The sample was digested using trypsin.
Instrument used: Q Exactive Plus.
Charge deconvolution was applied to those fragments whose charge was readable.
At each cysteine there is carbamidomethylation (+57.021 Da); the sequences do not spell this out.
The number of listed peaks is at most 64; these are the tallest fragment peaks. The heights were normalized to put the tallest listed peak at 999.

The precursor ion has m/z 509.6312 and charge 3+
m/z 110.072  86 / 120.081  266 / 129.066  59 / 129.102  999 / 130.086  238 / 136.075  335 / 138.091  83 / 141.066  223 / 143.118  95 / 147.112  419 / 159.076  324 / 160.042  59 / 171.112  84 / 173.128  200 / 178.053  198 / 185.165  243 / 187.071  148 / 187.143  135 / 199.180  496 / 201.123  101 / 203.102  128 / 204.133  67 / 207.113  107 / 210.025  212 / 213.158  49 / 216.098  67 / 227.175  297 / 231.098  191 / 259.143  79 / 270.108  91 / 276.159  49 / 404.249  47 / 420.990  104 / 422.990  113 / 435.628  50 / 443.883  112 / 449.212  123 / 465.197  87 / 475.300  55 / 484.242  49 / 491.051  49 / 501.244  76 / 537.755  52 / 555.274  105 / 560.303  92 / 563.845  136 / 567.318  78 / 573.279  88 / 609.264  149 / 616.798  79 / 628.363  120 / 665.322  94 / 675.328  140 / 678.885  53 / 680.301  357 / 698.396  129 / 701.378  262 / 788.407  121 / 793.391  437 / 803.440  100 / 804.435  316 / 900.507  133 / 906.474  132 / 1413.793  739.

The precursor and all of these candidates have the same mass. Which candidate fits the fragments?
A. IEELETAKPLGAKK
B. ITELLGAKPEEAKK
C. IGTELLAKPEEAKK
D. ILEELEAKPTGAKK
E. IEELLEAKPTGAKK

Candidate C: IGTELLAKPEEAKK. Matches among the b and y ions: 2 for A, 5 for B, 9 for C, 3 for D and 2 for E.

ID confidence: 99%
What each peak is:
y1-H2O: 129.102
y13: 1413.793
y1: 147.112
y6: 701.378
y1-NH3: 130.086
y10(2+): 563.845
y8: 900.507
b7: 698.396
y11(2+): 628.363
int. PEEAK: 555.274
a2: 143.118
b2: 171.112
y12(2+): 678.885
int. KPEE: 484.242